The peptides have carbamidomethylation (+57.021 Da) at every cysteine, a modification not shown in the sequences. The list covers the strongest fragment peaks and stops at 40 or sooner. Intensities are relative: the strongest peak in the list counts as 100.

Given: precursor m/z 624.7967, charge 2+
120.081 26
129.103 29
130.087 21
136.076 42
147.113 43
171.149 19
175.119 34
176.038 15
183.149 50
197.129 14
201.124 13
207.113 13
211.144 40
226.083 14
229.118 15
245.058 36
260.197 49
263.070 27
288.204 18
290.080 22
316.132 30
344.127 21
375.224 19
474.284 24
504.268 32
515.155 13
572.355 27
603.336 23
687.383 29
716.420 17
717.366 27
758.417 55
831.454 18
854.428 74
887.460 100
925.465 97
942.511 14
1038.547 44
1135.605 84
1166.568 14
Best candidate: (+27.99)-M(+15.99)SVEADINGLR (prob. 85%) or M(+15.99)S(+27.99)VEADINGLR (prob. 5%)
Too few site-determining ions to place the modification firmly.
Monoisotopic mass: 1247.5816 Da | Error: -2.2 ppm | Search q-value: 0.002 | Measured neutral mass: 1247.579 Da | Order not fixed by the main ion series: I7-G9
What each peak is under the best match:
- y1, 175.12
- b1, 176.04
- b2-H2O, 245.06
- b2, 263.07
- y2, 288.20
- b3-H2O, 344.13
- y5, 572.36
- y6, 687.38
- y7, 758.42
- y8, 887.46

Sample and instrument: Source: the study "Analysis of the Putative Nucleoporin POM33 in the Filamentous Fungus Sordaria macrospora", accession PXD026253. The specimen is from Sordaria macrospora. The study asks which proteins interact with the putative nucleoporin POM33 in Sordaria macrospora, and whether it anchors the STRIPAK complex. TagRFP-T pulldowns from a POM33-TagRFP-T complemented deletion strain were compared with a free TagRFP-T control strain, with three biological replicates in two independent experiments, followed by label-free quantification. Conditions of this sample: material: mycelium; medium: biomalt maize medium (BMM), liquid; time: 3 days growth; extract: anti-TagRFP-T pulldown, in-gel tryptic digest. Enzyme: trypsin. Instrument = Q Exactive HF. Note that fragments of known charge are reported as if singly charged.